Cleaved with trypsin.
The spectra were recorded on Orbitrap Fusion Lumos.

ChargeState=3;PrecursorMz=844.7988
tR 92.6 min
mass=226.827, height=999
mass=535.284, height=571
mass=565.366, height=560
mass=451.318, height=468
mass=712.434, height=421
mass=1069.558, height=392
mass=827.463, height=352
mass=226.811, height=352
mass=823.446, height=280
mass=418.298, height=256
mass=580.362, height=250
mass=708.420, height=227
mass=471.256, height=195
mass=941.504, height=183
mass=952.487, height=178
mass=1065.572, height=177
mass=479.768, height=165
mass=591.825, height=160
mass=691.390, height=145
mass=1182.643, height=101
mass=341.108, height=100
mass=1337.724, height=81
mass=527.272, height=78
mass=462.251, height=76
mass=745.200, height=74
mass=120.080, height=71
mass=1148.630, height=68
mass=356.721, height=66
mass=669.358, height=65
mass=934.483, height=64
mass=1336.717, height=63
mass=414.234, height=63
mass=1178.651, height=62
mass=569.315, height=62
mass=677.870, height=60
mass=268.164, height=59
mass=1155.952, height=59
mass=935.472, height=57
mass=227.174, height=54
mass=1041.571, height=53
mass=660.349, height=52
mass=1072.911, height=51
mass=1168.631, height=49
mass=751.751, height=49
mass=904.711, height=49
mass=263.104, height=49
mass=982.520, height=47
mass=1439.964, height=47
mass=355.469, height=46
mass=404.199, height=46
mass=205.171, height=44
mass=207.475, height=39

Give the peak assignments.
451.318 -> y1; 580.362 -> y2; 708.420 -> y3; 823.446 -> y4; 952.487 -> y5; 1065.572 -> y6; 1178.651 -> y7; 418.298 -> b1; 565.366 -> b2; 712.434 -> b3; 827.463 -> b4; 941.504 -> b5; 1069.558 -> b6; 1182.643 -> b7; 691.390 -> y3-NH3; 934.483 -> y5-H2O; 1336.717 -> b9-H2O; 1041.571 -> a6; 227.174 -> internal-LL; 263.104 -> internal-FD; 414.234 -> internal-QLAT; 120.080 -> Imm-F; 1337.724 -> b9-H2O isotope

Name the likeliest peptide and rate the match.
1. (+304.21)-LFFDNQLATLLEDQEK(+304.21) 0.99

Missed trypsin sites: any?
Missed sites: 0.

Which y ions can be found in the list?
y1, y2, y3, y4, y5, y6 and y7.

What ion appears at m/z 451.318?
The m/z 451.318 peak is y1, meaning the last residue (K), charge 1+.

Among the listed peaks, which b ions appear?
b1, b2, b3, b4, b5, b6 and b7.